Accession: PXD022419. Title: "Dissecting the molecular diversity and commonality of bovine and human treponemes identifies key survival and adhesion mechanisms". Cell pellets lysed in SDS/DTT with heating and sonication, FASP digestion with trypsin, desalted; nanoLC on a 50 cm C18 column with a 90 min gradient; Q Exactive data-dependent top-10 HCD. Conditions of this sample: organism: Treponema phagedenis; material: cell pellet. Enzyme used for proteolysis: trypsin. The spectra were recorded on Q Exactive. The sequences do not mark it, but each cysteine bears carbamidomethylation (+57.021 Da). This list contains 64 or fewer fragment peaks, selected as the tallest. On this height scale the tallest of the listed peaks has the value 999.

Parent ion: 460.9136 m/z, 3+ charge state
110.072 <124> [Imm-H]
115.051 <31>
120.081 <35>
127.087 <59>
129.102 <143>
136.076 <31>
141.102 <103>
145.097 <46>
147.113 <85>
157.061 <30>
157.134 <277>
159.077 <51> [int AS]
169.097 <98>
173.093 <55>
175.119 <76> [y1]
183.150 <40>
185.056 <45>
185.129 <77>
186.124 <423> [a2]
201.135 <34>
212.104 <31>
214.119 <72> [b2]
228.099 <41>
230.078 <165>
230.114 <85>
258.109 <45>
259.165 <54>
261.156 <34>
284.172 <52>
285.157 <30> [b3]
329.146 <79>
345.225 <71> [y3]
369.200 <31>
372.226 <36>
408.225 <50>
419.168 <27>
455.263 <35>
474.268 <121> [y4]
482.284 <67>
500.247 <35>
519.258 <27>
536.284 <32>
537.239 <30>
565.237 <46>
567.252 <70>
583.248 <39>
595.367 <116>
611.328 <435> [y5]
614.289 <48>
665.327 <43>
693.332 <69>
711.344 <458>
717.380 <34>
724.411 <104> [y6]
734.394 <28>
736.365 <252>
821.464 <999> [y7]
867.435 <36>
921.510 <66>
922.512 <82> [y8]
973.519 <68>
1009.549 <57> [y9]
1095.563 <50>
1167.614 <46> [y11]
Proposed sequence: NVASSTPLHEAVR
Match confidence: firm, 99%
Mods: none
Molecular formula: C58H97N19O20
Precursor error: +2.3 ppm
Intensity explained: 43%
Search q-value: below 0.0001
Order taken from the database: N1-V2, A11-V12
Looks chimeric with: AIAEQFNK, 2+, precursor 460.75. Ions: 147.113 y1, 185.129 b2, 261.156 y2, 408.225 y3, 536.284 y4, 665.327 y5, 736.365 y6